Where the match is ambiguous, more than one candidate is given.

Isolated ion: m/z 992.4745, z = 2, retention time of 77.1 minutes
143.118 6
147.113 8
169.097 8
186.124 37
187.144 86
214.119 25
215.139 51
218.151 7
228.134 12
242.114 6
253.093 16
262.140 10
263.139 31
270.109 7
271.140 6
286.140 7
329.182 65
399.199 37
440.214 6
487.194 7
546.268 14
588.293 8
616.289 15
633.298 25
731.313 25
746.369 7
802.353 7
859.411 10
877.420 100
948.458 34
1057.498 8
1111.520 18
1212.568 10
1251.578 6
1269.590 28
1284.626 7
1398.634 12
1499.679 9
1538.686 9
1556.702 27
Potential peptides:
1. TINVGTEGTYAPFSFHDK - 0.99
Mods: none; Formula: C90H130N22O29; Precursor error: -1.5 ppm; Explained intensity: 87%; Bonds covered: 15 of 17; Neutral mass: 1982.934 Da; Order taken from the database: T1-I2, P12-F13
Peak assignments:
y7: 877.420
a2: 187.144
b3: 329.182
b2: 215.139
y3: 399.199
int(NV-CO): 186.124
y8: 948.458
y11: 1269.590
y14: 1556.702
int(PFSFHD): 731.313
y5: 633.298
int(NV): 214.119
y9: 1111.520
int(HD): 253.093
int(PFSFH): 616.289
y4: 546.268
y12: 1398.634
int(IN): 228.134
y2: 262.140
y7-H2O: 859.411
y10: 1212.568
y13: 1499.679
y14-H2O: 1538.686
int(AP): 169.097
y1: 147.113
int(SFHD): 487.194
y11-H2O: 1251.578
int(NVG): 271.140

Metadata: Taxon: Staphylococcus aureus. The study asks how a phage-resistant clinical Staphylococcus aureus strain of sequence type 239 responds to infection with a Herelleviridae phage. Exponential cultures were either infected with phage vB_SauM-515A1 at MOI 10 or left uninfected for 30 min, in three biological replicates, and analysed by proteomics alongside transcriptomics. Experimental condition: strain: SA191REV (sequence type 239); material: cells; medium: LB. Peptides were produced with trypsin as the protease. Mass spectrometer used: Q Exactive HF.